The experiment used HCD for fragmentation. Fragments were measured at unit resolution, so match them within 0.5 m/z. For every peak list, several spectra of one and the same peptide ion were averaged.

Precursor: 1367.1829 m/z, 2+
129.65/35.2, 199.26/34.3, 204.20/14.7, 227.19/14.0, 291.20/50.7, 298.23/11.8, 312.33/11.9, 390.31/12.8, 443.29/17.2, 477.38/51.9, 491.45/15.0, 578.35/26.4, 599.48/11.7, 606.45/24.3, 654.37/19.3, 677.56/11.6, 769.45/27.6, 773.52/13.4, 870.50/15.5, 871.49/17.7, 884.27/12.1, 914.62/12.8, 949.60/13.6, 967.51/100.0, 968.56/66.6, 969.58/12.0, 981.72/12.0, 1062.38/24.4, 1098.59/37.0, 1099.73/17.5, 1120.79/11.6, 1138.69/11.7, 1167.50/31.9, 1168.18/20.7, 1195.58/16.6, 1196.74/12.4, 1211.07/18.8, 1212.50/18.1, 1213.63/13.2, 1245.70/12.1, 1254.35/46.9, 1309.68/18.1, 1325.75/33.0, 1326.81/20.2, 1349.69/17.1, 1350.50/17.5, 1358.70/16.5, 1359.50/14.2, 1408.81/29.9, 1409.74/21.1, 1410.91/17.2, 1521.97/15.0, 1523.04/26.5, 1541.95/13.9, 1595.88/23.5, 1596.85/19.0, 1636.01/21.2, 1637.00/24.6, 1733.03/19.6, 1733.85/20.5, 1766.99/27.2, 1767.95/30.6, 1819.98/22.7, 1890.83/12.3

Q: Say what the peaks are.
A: 967.51 is y9 | 968.56 is y9 isotope | 477.38 is y5 | 291.20 is y3 | 1254.35 is y24 2+ | 1098.59 is y10 | 199.26 is a2 | 1325.75 is y12 | 1167.50 is y22 2+ | 1767.95 is b17 isotope | 1408.81 is b14 | 769.45 is y7 | 1766.99 is b17 | 1637.00 is b16 isotope | 1062.38 is y20 2+ | 606.45 is y6 | 1595.88 is y15 | 1819.98 is y17 | 1636.01 is b16 | 1409.74 is b14 isotope | 1733.85 is y16 isotope | 1326.81 is y12 isotope | 1733.03 is y16 | 1596.85 is y15 isotope | 1309.68 is b13 | 1212.50 is y11 | 1099.73 is y10 isotope | 1195.58 is y11-NH3 or b12 | 870.50 is y8 | 1521.97 is b15 | 204.20 is y2 | 227.19 is b2 | 949.60 is y9-H2O | 1213.63 is y11 isotope | 914.62 is b9 | 390.31 is y4 | 884.27 is b17 2+ | 1138.69 is b11

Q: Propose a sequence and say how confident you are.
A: IISSPLTMASHGNVLNMPTYESVSGK, probability 99%